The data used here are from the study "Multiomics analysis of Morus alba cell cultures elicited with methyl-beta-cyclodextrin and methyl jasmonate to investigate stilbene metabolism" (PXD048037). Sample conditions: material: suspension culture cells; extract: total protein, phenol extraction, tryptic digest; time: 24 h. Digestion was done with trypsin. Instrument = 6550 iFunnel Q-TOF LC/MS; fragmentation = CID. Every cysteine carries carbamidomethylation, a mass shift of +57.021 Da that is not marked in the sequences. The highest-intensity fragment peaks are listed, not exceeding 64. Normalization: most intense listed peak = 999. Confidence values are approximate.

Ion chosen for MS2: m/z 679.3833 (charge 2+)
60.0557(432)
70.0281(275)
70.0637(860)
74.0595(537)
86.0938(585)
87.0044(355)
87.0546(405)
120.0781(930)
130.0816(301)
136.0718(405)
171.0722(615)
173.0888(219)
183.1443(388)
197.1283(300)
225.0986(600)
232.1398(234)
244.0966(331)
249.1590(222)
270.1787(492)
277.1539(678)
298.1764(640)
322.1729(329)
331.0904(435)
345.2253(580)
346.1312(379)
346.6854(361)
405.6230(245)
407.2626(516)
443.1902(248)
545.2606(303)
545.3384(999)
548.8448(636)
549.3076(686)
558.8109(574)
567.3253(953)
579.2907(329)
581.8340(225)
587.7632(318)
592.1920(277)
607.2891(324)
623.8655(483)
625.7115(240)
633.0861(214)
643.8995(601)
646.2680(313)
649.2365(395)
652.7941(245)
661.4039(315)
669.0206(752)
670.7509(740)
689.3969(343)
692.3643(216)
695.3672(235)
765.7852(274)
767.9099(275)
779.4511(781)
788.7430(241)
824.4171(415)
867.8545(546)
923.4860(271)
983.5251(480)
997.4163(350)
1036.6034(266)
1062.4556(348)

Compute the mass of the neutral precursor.
1356.752 Da, from (m/z − 1.00728) × 2.

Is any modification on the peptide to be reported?
Yes, it has cyclisation to pyroglutamate on the N-terminus.

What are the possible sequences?
(-17.03)-QIPLSGPHSIIGR, probability 99%

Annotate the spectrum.
| m/z | ion |
|---|---|
| 70.0637 | imm(P) |
| 86.0938 | imm(L/I) |
| 197.1283 | a2 |
| 232.1398 | y2 |
| 298.1764 | int PLS |
| 322.1729 | b3 |
| 345.2253 | y3 |
| 545.3384 | y5 |
| 558.8109 | y11-NH3++ |
| 567.3253 | y11++ |
| 623.8655 | y12++ |
| 779.4511 | y7 |
| 1036.6034 | y10 |

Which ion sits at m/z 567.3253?
m/z 567.3253 corresponds to y11++, i.e. the last 11 residues (PLSGPHSIIGR), charge 2+.